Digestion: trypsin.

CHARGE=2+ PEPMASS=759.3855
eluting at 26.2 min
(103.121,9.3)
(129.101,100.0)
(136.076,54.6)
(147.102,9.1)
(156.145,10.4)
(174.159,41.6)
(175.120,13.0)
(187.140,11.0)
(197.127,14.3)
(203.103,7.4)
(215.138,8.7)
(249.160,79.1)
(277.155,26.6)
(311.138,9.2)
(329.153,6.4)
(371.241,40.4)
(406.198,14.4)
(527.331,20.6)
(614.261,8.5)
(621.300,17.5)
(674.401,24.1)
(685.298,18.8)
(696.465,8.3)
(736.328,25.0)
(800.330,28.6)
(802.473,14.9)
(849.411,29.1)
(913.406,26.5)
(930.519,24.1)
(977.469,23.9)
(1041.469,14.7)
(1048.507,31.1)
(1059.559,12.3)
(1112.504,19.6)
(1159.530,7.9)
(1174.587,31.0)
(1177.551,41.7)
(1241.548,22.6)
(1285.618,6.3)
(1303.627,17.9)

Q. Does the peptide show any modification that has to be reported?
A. Yes - deamidation on N4.

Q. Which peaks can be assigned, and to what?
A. 175.120: y1 +R, 371.241: y3 +PV, 527.331: y5 +GV, 674.401: y6 +F, 930.519: y8 +QQ, 1059.559: y9 +E, 1174.587: y10 +N(deam), 1303.627: y11 +E, 215.138: b2 +LT, 1285.618: y11-H2O, 197.127: b2-H2O

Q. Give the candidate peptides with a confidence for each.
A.
1) LTEN(deam)EQQFGVPVR 0.99

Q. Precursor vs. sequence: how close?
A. m/z (calc) = 759.3834; error = +2.8 ppm.

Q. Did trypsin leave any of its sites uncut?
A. There are none.

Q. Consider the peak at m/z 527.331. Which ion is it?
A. That's y5 at m/z 527.331, in other words the last 5 residues (GVPVR), charge 1+.